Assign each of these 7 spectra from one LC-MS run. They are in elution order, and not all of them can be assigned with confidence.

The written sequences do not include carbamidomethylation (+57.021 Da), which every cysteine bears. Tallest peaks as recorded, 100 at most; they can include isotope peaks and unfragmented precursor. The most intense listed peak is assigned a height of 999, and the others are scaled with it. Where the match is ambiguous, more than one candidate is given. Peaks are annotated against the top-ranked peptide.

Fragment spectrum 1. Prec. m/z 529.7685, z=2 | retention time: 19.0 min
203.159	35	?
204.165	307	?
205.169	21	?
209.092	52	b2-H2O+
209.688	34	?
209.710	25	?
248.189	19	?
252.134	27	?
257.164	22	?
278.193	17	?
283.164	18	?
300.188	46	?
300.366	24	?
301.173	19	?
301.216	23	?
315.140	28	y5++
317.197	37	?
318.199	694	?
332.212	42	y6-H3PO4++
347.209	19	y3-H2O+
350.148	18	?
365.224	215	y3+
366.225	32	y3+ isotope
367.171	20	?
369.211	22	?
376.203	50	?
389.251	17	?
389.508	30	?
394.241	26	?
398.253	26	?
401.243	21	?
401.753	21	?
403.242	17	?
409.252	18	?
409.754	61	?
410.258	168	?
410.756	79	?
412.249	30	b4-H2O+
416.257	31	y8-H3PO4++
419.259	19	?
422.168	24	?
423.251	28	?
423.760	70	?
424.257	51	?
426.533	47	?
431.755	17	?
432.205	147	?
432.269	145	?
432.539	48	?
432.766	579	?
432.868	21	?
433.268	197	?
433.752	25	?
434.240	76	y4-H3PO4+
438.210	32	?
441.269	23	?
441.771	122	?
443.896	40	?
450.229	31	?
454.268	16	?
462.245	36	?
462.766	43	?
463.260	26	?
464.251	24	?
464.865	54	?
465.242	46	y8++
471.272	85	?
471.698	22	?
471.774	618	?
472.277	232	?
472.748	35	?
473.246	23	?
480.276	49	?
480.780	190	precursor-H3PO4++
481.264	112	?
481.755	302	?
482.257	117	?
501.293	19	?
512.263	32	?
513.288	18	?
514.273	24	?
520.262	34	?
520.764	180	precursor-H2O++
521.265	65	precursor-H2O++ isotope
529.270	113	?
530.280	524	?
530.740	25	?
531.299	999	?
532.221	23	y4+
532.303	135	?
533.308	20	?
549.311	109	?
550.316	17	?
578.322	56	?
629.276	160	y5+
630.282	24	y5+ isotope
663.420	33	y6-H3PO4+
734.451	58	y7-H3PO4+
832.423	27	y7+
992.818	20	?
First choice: EPAK(+4)PS(ph)PSR(+6) (prob. 98%)
PTMs: a SILAC label on K4, phosphorylation on S6 and a heavy SILAC label on R9 | Bond coverage: 5 of 8 | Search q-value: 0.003 | Observed mass: 1057.522 Da

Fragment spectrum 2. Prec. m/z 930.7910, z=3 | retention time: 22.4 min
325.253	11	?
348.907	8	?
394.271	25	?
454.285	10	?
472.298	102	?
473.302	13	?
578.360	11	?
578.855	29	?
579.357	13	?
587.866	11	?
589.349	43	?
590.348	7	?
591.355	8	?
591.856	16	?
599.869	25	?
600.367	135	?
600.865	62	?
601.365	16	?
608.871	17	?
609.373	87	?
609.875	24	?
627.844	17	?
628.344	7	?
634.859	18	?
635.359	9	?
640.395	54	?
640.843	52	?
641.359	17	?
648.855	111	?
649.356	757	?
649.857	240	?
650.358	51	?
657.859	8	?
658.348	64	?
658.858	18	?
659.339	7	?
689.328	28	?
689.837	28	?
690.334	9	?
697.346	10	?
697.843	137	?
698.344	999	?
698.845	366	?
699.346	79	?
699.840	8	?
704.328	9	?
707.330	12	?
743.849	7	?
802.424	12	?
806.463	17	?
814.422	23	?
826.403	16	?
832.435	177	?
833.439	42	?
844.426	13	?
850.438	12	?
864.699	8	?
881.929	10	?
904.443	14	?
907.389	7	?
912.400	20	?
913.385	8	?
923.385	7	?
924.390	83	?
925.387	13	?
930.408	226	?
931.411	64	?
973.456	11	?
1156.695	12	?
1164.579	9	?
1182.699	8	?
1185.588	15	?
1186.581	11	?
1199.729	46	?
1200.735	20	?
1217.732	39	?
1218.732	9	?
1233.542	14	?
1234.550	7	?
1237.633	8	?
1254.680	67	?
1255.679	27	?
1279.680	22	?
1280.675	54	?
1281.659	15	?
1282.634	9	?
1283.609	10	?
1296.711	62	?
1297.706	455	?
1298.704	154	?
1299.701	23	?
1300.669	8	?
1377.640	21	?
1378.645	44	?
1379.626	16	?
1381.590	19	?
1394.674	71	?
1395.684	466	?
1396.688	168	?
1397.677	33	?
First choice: unassigned
Observed mass: 2789.351 Da

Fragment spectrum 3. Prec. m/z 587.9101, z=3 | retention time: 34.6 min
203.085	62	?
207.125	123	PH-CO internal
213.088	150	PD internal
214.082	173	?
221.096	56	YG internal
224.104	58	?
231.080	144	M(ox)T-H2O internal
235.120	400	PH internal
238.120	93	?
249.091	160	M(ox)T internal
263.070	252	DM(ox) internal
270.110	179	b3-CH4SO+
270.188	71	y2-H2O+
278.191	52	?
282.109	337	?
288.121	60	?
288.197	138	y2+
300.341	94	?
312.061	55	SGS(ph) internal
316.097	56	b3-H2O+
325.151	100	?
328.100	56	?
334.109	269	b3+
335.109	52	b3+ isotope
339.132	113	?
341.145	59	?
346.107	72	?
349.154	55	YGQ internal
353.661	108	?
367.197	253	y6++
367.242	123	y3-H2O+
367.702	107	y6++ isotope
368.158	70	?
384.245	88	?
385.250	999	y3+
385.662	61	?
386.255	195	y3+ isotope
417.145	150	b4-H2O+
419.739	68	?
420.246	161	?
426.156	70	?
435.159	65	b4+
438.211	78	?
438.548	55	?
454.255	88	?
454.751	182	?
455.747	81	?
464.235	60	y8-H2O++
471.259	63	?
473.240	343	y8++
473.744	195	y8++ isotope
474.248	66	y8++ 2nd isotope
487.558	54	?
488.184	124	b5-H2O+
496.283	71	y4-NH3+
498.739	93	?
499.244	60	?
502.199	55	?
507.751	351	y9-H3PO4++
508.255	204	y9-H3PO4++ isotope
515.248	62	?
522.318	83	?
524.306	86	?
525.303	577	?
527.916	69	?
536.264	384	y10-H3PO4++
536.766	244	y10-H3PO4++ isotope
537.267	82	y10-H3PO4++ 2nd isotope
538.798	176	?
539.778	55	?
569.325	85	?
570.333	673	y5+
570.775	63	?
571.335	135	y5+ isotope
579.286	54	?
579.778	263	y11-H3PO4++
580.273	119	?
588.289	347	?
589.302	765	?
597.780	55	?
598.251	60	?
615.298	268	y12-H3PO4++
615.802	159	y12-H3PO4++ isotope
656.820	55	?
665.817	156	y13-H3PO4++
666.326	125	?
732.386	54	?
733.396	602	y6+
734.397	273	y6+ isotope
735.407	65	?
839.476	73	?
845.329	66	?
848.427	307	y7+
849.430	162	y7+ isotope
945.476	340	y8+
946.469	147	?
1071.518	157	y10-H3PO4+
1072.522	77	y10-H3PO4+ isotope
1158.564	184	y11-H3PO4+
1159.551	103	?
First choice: ADM(ox)TASGS(ph)PDYGQPHK(+4) (prob. 99%)
PTMs: oxidation on M3, phosphorylation on S8 and a SILAC label on K16 | Bond coverage: 8 of 15 | Observed mass: 1760.708 Da

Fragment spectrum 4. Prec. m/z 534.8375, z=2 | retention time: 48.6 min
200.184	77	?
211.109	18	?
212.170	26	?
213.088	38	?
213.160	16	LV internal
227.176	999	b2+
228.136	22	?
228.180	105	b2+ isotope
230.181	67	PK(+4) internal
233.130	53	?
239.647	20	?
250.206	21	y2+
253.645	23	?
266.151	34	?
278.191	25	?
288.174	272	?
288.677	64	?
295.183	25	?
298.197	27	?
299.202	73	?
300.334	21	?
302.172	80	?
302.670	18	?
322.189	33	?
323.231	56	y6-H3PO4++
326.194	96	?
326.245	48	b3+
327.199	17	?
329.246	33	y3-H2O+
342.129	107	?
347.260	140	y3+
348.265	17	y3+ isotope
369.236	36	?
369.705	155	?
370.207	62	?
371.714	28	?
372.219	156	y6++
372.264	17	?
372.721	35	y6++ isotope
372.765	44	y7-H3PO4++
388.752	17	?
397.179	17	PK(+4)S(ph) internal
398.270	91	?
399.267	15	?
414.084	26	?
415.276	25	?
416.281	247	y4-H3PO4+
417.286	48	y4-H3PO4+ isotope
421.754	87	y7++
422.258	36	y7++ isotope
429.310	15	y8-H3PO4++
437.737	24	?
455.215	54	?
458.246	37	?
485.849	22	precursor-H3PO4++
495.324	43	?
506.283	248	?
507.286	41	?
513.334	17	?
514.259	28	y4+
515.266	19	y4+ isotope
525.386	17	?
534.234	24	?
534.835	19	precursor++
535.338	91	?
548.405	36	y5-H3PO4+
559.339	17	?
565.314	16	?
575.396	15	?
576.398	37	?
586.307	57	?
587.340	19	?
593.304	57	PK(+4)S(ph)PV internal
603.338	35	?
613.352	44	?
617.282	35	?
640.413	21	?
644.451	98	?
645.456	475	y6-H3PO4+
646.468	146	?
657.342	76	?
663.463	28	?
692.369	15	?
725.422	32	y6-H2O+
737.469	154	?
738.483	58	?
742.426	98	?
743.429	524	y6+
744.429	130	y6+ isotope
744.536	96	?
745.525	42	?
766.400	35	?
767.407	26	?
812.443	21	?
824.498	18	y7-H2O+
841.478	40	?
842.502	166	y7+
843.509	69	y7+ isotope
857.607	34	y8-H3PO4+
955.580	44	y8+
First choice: ILVPK(+4)S(ph)PVK(+4) (prob. 99%)
PTMs: a SILAC label on K5, phosphorylation on S6 and a SILAC label on K9 | Bond coverage: 6 of 8 | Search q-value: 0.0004 | Observed mass: 1067.660 Da

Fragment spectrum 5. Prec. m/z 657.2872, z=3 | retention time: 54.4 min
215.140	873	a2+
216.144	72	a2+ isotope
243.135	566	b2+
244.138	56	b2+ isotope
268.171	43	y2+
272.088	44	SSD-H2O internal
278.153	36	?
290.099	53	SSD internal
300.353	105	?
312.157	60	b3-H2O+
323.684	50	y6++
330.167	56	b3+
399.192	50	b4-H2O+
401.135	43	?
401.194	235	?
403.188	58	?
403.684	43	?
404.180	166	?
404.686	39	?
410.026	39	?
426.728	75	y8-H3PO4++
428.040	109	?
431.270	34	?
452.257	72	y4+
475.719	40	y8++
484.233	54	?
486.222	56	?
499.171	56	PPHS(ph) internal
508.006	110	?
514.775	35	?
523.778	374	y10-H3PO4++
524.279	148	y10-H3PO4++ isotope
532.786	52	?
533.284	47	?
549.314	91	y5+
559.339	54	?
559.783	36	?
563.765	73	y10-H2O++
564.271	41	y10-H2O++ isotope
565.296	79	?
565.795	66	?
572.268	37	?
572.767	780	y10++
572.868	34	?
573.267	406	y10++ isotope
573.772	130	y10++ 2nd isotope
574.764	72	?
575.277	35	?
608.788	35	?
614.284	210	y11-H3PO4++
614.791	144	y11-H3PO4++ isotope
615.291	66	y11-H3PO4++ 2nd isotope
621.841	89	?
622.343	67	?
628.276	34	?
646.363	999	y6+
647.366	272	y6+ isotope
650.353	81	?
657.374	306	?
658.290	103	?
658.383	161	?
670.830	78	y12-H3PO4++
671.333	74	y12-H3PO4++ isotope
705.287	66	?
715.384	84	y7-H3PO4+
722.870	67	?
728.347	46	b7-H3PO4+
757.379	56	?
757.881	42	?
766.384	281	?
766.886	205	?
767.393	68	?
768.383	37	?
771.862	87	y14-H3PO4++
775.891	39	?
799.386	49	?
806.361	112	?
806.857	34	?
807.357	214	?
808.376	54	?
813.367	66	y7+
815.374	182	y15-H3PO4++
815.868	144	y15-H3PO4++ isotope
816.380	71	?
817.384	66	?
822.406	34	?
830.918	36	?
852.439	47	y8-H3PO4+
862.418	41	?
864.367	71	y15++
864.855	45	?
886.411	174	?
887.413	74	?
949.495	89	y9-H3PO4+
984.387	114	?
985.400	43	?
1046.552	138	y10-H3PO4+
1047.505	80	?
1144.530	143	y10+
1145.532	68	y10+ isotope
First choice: LESSDLT(ph)PPHS(ph)PPPSSR(+6) (prob. 99%)
PTMs: phosphorylation on T7, phosphorylation on S11 and a heavy SILAC label on R17 | Bond coverage: 9 of 16 | Observed mass: 1968.840 Da

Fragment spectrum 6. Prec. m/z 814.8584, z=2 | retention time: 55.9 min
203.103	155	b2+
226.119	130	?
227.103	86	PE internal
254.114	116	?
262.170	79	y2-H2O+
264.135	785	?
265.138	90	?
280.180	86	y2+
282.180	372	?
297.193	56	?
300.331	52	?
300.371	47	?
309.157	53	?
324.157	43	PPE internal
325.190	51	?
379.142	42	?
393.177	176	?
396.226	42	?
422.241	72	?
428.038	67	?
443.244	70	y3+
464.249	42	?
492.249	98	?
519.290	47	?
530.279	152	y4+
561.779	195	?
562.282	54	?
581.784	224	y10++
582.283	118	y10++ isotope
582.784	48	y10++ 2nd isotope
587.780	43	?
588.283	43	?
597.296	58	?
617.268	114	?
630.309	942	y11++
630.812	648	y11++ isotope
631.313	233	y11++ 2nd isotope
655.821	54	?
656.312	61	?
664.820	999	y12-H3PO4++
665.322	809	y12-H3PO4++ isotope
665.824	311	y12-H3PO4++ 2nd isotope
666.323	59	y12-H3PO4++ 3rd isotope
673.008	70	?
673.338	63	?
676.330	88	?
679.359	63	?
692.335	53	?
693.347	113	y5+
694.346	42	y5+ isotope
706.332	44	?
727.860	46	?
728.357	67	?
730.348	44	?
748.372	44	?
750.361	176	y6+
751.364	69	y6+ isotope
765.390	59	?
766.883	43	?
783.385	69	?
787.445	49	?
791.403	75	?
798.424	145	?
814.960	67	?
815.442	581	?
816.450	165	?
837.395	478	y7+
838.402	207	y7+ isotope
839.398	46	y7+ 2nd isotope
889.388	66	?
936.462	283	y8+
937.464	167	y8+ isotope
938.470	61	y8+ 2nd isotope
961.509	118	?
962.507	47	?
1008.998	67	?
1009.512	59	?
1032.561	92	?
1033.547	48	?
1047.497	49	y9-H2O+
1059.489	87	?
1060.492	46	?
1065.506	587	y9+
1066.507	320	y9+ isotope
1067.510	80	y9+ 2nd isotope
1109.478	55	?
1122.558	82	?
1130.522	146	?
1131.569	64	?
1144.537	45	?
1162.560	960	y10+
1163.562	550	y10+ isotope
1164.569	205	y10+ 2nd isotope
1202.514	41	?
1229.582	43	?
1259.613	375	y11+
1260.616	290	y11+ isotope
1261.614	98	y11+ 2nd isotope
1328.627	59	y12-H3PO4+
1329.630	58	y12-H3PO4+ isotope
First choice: TTS(ph)PPEVSGYSYEK(+4) (prob. 99%)
PTMs: phosphorylation on S3 and a SILAC label on K14 | Bond coverage: 11 of 13 | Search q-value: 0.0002 | Observed mass: 1627.702 Da

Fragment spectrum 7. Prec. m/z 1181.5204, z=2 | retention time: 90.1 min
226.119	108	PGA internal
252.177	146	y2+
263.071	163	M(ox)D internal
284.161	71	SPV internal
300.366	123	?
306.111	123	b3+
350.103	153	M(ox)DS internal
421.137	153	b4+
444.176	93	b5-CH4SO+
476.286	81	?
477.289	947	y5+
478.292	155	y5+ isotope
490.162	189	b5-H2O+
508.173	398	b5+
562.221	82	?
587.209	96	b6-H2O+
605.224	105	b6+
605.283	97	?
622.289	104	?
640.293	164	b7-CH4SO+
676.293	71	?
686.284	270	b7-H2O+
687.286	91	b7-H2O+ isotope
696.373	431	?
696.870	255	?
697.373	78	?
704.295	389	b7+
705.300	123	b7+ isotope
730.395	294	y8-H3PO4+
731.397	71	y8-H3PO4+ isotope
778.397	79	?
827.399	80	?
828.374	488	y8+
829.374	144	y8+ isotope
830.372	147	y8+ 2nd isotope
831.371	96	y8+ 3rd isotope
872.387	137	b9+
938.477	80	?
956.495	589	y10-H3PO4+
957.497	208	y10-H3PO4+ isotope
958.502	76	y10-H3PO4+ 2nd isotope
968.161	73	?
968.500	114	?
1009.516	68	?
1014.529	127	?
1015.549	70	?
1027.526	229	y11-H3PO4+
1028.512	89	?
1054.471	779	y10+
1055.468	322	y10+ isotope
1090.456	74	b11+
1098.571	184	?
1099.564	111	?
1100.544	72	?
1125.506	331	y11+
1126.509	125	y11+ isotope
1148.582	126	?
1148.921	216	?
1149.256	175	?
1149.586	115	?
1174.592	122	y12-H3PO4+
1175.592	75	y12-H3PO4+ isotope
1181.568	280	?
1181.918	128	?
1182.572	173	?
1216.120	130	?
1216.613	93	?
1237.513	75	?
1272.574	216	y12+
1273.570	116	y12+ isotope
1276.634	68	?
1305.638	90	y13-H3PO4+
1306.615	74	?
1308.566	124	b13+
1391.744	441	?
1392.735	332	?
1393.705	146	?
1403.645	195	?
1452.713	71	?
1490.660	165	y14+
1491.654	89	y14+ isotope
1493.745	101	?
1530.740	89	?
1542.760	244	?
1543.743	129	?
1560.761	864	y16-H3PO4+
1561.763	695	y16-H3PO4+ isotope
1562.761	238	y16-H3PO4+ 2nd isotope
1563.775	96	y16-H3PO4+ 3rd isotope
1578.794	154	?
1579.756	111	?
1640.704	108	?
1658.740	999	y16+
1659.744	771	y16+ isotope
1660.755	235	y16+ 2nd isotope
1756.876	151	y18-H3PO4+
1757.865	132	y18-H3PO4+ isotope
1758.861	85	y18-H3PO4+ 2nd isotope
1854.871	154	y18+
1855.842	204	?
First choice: SAM(ox)DSPVPASMFAPEPSS(ph)PGAAR(+6) (prob. 90%) / SAM(ox)DSPVPASMFAPEPS(ph)SPGAAR(+6) (prob. 10%)
The fragments leave the site open.
PTMs: oxidation on M3, phosphorylation on S18 and a heavy SILAC label on R23 | Bond coverage: 12 of 22 | Observed mass: 2361.026 Da

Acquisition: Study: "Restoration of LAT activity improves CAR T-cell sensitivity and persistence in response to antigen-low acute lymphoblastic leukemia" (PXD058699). Taxonomy: Homo sapiens. Sample details: strain: Jurkat (CD22BBz CAR clone) co-incubated with NALM6; material: cells; time: 15 min co-incubation; extract: phosphopeptides (TiO2 and Fe-NTA enrichment); fraction: high pH fraction 11. The digest was prepared with trypsin. How were the spectra acquired? On Q Exactive HF-X, using HCD.